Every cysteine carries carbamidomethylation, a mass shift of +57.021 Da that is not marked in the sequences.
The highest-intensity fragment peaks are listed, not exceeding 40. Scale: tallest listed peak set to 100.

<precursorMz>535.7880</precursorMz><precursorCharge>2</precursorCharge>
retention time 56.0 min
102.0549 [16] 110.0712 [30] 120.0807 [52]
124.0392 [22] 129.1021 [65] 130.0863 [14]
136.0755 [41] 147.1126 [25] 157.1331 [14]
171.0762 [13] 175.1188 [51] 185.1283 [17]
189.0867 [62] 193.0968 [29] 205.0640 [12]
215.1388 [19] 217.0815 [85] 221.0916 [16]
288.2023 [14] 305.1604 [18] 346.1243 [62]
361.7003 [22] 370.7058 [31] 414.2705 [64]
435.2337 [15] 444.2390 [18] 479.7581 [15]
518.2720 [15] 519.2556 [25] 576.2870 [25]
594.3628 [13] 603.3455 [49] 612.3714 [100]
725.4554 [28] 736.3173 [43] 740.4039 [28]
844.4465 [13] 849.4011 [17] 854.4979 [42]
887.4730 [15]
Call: SEELPTPGLK
Chance of being right: 99%
Modifications: none | Theoretical neutral mass: 1069.5655 Da | Mass error: -3.8 ppm | Matched intensity: 46% | Bond coverage: 5 of 9 | Order not shown by the fragments: S1-E2, P5-T6, P7-L9
Assigned peaks:
- 147.1126: y1
- 414.2705: y4
- 612.3714: y6
- 725.4554: y7
- 854.4979: y8
- 217.0815: b2
- 346.1243: b3
- 129.1021: y1-H2O
- 130.0863: y1-NH3
- 594.3628: y6-H2O
- 189.0867: a2
- 102.0549: imm(E)

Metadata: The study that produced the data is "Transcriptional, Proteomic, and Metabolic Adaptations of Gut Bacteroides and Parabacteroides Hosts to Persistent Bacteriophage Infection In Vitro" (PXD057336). The protease used was trypsin. The measurements used Orbitrap Exploris 480 as the mass spectrometer and HCD for fragmentation.